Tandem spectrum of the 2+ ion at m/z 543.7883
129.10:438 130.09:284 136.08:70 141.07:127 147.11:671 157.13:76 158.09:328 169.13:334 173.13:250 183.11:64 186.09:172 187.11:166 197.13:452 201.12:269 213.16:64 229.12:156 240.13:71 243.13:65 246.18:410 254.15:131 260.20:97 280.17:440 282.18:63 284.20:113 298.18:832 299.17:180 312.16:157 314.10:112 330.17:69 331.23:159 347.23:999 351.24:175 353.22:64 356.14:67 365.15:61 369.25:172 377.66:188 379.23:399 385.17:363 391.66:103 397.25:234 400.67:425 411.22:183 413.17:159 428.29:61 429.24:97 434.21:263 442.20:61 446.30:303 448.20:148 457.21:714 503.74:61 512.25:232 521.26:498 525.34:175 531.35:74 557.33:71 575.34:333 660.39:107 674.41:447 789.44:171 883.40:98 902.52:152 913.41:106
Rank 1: [Gln->pyro-Glu]-QSDVVEVTVK
Confidence: firm
Not ruled out: none found
Chemical formula: C47H79N11O18; Monoisotopic mass: 1085.5605 Da; Backbone bonds with an ion: 7 of 9; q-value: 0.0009; Precursor neutral mass: 1085.562 Da; Order taken from the database: Q1-D3
Assigned peaks: 147.11 is y(1) +K | 246.18 is y(2) +V | 347.23 is y(3) +T | 446.30 is y(4) +V | 575.34 is y(5) +E | 674.41 is y(6) +V | 314.10 is b(3) +[Gln->pyro-Glu]-QSD | 413.17 is b(4) +V | 129.10 is y(1)-H2O | 130.09 is y(1)-NH3 | 428.29 is y(4)-H2O | 557.33 is y(5)-H2O | 385.17 is a(4) | 312.16 is EVT-H2O internal | 330.17 is EVT internal | 429.24 is VEVT internal
Further peaks fit a co-eluting peptide: NALEESIALK/2 at m/z 544.30, with 186.09 is b(2) | 260.20 is y(2) | 331.23 is y(3) | 531.35 is y(5) | 660.39 is y(6) | 789.44 is y(7) | 902.52 is y(8)

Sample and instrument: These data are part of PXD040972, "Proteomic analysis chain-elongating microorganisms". The sample: organism: Clostridium kluyveri-dominated enrichment culture; material: cell pellet; medium: mineral medium. Digested with trypsin. Spectra were recorded on Q Exactive using HCD fragmentation.